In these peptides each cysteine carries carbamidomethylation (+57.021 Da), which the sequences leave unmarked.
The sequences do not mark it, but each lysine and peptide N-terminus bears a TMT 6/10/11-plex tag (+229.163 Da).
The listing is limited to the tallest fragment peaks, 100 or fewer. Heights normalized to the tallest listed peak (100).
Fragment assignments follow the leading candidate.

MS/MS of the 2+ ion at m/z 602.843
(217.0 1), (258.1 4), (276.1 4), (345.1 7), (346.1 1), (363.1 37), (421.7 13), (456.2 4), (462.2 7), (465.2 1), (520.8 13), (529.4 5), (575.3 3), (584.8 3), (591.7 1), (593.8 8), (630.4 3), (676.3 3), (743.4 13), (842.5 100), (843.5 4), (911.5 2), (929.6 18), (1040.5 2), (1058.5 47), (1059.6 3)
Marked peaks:
| m/z | ion |
|---|---|
| 258.1 | y2-H2O |
| 276.1 | y2 |
| 345.1 | y3-H2O |
| 363.1 | y3 |
| 462.2 | y4 |
| 529.4 | b2 |
| 575.3 | y5 |
| 593.8 | prec-H2O(2+) |
| 630.4 | b3 |
| 676.3 | y6 |
| 743.4 | b4 |
| 842.5 | b5 |
| 843.5 | b5 iso1 |
| 911.5 | b6-H2O |
| 929.6 | b6 |
| 1040.5 | b7-H2O |
| 1058.5 | b7 |
| 1059.6 | b7 iso1 |
Ranked matches:
- LWTLVSEQ, probability 0.99
Monoisotopic mass: 1203.6702 Da
Intensity explained: 88%
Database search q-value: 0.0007
Protein's organism: Homo sapiens
Observed mass: 1203.671 Da

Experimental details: Taxonomy: Homo sapiens. The sample was digested using trypsin. Precursors were fragmented using CID; instrument: Orbitrap Fusion Lumos. The fragment scans are low resolution (about ±0.5 m/z).